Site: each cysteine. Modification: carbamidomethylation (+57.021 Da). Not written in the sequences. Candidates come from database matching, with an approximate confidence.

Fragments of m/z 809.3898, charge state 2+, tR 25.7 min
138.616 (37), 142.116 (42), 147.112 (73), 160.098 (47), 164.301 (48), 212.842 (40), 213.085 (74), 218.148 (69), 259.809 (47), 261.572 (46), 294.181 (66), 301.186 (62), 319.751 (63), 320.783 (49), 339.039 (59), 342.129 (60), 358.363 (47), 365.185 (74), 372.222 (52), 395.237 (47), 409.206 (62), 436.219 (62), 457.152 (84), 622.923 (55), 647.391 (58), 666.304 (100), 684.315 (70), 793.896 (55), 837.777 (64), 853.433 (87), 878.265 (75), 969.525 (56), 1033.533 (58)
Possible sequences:
1. (+26.02)-EGEDKVQEQIAM(+15.99)AK, 90%
Calculated monoisotopic mass: 1616.7716 Da | Share of listed intensity explained: 45% | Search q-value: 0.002 | Source protein: Acyl-CoA dehydrogenase domain protein (Fjoh_4756, A5FAM0) | Protein positions: 523-536 | Protein's organism: Flavobacterium johnsoniae | Neutral mass: 1616.765 Da | Order taken from the database: E1-G2, Q7-I10
Annotated peaks: 147.11 (y1); 218.15 (y2); 365.19 (y3); 436.22 (y4); 1033.53 (y9); 213.09 (b2); 342.13 (b3); 457.15 (b4); 684.32 (b6); 301.19 (y3-CH4SO); 372.22 (y4-CH4SO); 969.53 (y9-CH4SO); 666.30 (b6-H2O)

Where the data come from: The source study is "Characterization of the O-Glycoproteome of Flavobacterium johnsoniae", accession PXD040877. Source species: Flavobacterium johnsoniae UW101. Conditions of this sample: strain: UW101; material: soluble fraction; extract: SDS-PAGE gel bands, trypsin digest. The proteins underwent trypsin digestion. Mass spectrometer: Orbitrap Fusion Lumos.